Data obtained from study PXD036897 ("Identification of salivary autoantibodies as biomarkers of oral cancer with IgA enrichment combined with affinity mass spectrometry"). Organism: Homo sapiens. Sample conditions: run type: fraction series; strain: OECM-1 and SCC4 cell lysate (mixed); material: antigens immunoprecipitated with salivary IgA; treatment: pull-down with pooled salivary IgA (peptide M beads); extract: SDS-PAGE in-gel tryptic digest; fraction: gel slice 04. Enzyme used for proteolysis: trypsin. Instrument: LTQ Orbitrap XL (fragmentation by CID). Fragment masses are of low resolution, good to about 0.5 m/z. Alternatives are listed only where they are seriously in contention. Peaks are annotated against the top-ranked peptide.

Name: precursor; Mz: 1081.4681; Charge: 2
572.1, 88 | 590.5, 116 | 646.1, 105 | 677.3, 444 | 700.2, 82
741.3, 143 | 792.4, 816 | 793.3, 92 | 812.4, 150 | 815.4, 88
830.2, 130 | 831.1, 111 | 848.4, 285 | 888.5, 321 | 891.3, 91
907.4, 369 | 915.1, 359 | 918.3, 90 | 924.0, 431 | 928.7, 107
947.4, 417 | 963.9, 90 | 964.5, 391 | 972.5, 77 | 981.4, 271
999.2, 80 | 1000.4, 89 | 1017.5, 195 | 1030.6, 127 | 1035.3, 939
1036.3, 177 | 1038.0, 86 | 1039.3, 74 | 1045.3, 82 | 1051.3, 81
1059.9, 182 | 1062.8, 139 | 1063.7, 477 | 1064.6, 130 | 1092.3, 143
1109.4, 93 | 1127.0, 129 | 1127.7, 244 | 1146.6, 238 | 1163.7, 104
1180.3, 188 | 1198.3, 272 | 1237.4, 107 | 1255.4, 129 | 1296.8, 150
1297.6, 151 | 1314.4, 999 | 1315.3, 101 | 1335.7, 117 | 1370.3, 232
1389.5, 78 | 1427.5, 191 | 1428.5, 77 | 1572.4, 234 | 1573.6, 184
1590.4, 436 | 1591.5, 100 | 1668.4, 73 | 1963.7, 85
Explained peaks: 677.3 y(6), 792.4 y(7) +D, 907.4 y(8) +D, 964.5 y(9) +G, 1035.3 y(10) +A, 1314.4 y(12) +C(+47.98)Q, 1427.5 y(13) +L, 1590.4 y(14) +Y, 888.5 y(16)++ +GQ, 924.0 y(17)++ +A, 572.1 b(6), 848.4 b(8) +YL, 999.2 b(9) +C(+47.98), 1198.3 b(11) +QA, 1255.4 b(12) +G, 1370.3 b(13) +D, 1572.4 b(15) +DS, 947.4 y(9)-NH3, 915.1 y(17)-H2O++, 972.5 y(18)-H2O++, 830.2 b(8)-H2O, 1109.4 b(10)-H2O, 1180.3 b(11)-H2O, 1237.4 b(12)-H2O, 1668.4 b(16)-H2O, 981.4 y(18)++ or b(9)-H2O, 793.3 y(7) isotope, 1036.3 y(10) isotope, 1315.3 y(12) isotope, 1428.5 y(13) isotope, 1573.6 b(15) isotope, 1591.5 y(14) isotope
Suggested sequence: LSDAGQYLC(+47.98)QAGDDSNSNKK (strong)
Precursor mass error: -0.6 ppm | Backbone bonds with an ion: 12 of 19 | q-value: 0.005 | Taxon: Homo sapiens | Measured neutral mass: 2160.922 Da